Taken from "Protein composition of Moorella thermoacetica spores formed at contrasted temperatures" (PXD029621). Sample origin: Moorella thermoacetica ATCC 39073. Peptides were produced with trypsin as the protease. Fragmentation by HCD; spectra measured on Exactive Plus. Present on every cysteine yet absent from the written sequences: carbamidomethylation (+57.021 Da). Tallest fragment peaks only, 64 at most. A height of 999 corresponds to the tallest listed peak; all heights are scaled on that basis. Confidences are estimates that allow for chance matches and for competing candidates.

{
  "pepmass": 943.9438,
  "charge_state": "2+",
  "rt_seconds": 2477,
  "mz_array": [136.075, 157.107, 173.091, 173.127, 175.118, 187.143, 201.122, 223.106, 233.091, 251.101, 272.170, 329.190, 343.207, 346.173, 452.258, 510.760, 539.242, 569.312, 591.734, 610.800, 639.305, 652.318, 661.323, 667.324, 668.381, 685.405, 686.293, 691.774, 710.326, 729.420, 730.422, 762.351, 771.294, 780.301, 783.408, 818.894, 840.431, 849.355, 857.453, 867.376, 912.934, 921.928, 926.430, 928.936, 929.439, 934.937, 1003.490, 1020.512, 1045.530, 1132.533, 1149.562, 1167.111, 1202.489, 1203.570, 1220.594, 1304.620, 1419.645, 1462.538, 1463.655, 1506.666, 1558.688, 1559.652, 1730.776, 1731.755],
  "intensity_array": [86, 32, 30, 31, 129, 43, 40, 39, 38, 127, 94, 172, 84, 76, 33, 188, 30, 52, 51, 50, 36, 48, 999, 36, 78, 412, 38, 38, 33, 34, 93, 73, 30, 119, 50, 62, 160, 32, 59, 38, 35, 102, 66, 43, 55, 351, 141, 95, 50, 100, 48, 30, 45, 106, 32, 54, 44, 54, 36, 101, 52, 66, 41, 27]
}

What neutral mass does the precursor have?
1885.873 Da, where the mass equals 2 times (m/z − 1.00728).

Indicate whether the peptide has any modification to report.
No, none.

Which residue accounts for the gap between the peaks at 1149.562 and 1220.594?
The gap amounts to 71.032; the matching residue is alanine (A) at residue mass 71.037.

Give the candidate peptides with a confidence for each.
{"YSISDTAEYGDVTRGPR": "near certain, 99%"}

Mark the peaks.
y1 (175.118) | y2 (272.170) | y3 (329.190) | y6 (685.405) | y8 (857.453) | y9 (1020.512) | y9 2+ (510.760) | y10 (1149.562) | y11 (1220.594) | y11 2+ (610.800) | y12 2+ (661.323) | y14 2+ (762.351) | y15 2+ (818.894) | b2 (251.101) | b14 (1558.688) | y1-H2O (157.107) | y5-NH3 (569.312) | y6-NH3 (668.381) | y7-NH3 (783.408) | y8-NH3 (840.431) | y9-NH3 (1003.490) | y10-NH3 (1132.533) | y11-NH3 (1203.570) | y12-NH3 (1304.620) | y12-H2O 2+ (652.318) | y13-NH3 (1419.645) | y13-NH3 2+ (710.326) | y14-NH3 (1506.666) | b2-H2O (233.091) | b3-H2O (346.173) | b8-H2O (849.355) | a2 (223.106) | parent-H2O 2+ (934.937) | internal TA (173.091) | internal SI-CO (173.127) | internal SI (201.122) | imm Y (136.075)

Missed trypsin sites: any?
Yes, 1: after R14.

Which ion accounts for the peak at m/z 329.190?
For m/z 329.190, the assignment is y3: the last 3 residues (GPR), charge 1+.

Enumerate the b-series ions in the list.
b2 and b14.